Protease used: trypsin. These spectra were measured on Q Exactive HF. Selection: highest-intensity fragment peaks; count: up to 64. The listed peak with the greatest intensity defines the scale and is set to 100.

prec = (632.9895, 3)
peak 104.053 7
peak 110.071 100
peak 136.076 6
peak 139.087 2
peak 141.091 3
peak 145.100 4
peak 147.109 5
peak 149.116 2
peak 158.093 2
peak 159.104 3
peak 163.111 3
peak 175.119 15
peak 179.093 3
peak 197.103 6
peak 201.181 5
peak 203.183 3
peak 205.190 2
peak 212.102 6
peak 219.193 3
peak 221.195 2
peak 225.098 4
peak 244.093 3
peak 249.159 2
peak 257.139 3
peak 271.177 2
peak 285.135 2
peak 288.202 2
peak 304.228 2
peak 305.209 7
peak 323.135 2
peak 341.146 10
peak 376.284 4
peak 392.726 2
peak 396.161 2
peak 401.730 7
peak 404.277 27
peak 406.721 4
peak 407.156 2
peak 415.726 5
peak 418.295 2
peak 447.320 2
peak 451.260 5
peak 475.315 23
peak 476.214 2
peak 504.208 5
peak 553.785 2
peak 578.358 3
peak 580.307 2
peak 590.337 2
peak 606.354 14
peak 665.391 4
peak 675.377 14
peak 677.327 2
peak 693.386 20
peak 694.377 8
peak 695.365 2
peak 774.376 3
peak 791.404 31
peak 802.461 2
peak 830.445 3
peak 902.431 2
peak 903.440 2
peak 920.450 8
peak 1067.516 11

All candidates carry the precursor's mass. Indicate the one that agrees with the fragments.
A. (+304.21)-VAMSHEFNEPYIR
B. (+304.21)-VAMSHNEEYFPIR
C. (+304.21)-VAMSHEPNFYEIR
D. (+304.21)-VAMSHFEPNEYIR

D; (+304.21)-VAMSHFEPNEYIR. Matched b and y ions: 12 for A, 9 for B, 10 for C and 14 for D.

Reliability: near certain
Interpreted peaks: 104.053 (imm(M)); 110.071 (imm(H)); 136.076 (imm(Y)); 158.093 (y1-NH3); 175.119 (y1); 197.103 (internal SH-CO); 212.102 (internal PN); 225.098 (internal SH); 244.093 (internal NE); 257.139 (internal HF-CO); 271.177 (y2-NH3); 285.135 (internal HF); 288.202 (y2); 305.209 (tag ion); 323.135 (internal EPN-H2O); 341.146 (internal EPN); 376.284 (a1); 404.277 (b1); 406.721 (b5-H2O^2); 407.156 (internal NEY); 415.726 (b5^2); 447.320 (a2); 451.260 (y3); 475.315 (b2); 504.208 (internal PNEY); 553.785 (b7^2); 578.358 (a3); 580.307 (y4); 606.354 (b3); 665.391 (a4); 675.377 (b4-H2O); 677.327 (y5-NH3); 693.386 (b4); 774.376 (y6-NH3); 791.404 (y6); 830.445 (b5); 902.431 (y7-H2O); 903.440 (y7-H2O+i); 920.450 (y7); 1067.516 (y8)